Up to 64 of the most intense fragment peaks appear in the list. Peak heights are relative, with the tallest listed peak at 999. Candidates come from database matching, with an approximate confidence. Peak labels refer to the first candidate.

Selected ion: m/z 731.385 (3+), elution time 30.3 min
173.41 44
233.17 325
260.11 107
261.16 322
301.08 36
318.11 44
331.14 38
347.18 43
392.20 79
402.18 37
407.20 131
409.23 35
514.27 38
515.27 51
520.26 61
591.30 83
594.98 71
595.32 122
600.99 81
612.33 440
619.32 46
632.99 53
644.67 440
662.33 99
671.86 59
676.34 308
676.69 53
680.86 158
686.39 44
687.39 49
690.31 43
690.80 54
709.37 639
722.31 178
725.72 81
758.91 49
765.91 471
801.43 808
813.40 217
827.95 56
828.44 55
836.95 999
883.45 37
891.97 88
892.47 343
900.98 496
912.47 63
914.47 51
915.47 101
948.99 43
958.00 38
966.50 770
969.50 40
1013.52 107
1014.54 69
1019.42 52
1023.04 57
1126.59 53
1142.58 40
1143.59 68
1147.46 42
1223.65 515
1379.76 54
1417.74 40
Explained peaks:
* 836.95 = y17++
* 801.43 = y16++
* 966.50 = y19++
* 709.37 = y14++
* 1223.65 = y12
* 900.98 = y18++
* 765.91 = y15++
* 612.33 = y12++
* 644.67 = y19+++
* 892.47 = y18-NH3++
* 233.17 = a2
* 261.16 = b2
* 676.34 = y7
* 813.40 = y8
* 680.86 = y13++
* 407.20 = y8++
* 260.11 = internal MQ
* 1013.52 = y10
* 662.33 = b6
* 891.97 = y18-H2O++
* 591.30 = b5
* 725.72 = precursor-NH3+++
* 600.99 = y18+++
* 392.20 = b3
* 912.47 = y9
* 520.26 = b4
* 671.86 = y13-H2O++
* 1023.04 = y20++
* 827.95 = y17-H2O++
* 828.44 = y17-NH3++
* 1379.76 = b13
* 1126.59 = y11
* 758.91 = b14++
* 619.32 = y6
* 1417.74 = y14
* 969.50 = b9
* 331.14 = internal MQA
* 402.18 = internal MQAA
Candidates: {"FLMQAAIGHPLTVHGTGGQTR": "99%"}
Monoisotopic mass: 2191.1320 Da
Explained intensity: 85%
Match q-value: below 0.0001
Neutral mass: 2191.133 Da
Stretches of unproven order: T16-R21

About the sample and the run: Sample source (organism): Ferrimicrobium acidiphilum DSM 19497. Protease used: trypsin. Precursors were fragmented using HCD; instrument: Orbitrap Fusion.